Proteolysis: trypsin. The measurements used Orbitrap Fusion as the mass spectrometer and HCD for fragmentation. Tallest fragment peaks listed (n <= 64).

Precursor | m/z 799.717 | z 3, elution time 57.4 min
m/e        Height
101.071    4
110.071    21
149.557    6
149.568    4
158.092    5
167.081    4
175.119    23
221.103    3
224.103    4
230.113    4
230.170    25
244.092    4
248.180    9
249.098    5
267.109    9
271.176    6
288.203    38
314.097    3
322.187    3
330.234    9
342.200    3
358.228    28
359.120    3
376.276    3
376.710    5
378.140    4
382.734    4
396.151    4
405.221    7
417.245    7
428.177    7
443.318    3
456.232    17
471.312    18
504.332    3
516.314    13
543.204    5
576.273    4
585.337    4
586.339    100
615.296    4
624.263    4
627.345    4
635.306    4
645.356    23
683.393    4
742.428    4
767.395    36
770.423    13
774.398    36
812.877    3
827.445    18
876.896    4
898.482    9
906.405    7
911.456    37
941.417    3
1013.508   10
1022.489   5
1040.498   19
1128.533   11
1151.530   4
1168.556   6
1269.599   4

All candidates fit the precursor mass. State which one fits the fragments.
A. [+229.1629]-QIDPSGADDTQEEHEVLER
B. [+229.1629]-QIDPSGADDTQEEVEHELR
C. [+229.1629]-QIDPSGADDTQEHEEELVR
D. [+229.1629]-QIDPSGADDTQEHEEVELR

D. Matching the b and y ions to the spectrum gives 22 for A, 19 for B, 22 for C and 24 for D.

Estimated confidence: near certain, 99%
Fragment ions: 175.119 is y1, 288.203 is y2, 417.245 is y3, 516.314 is y4, 645.356 is y5, 774.398 is y6, 911.456 is y7, 456.232 is y7++, 1040.498 is y8, 1168.556 is y9, 1269.599 is y10, 635.306 is y10++, 906.405 is y16++, 358.228 is b1, 471.312 is b2, 586.339 is b3, 683.393 is b4, 770.423 is b5, 827.445 is b6, 898.482 is b7, 1013.508 is b8, 1128.533 is b9, 876.896 is b14++, 941.417 is b15++, 158.092 is y1-NH3, 271.176 is y2-NH3, 627.345 is y5-H2O, 1022.489 is y8-H2O, 1151.530 is y9-NH3, 576.273 is y9-NH3++, 330.234 is a1, 443.318 is a2, 742.428 is a5, 230.113 is int TQ, 244.092 is int GAD, 249.098 is int EH-H2O, 267.109 is int EH, 342.200 is int VEL, 359.120 is int GADD, 378.140 is int EHE-H2O, 396.151 is int EHE, 428.177 is int PSGAD, 543.204 is int PSGADD, 101.071 is immonium Q, 110.071 is immonium H, 230.170 is intact tag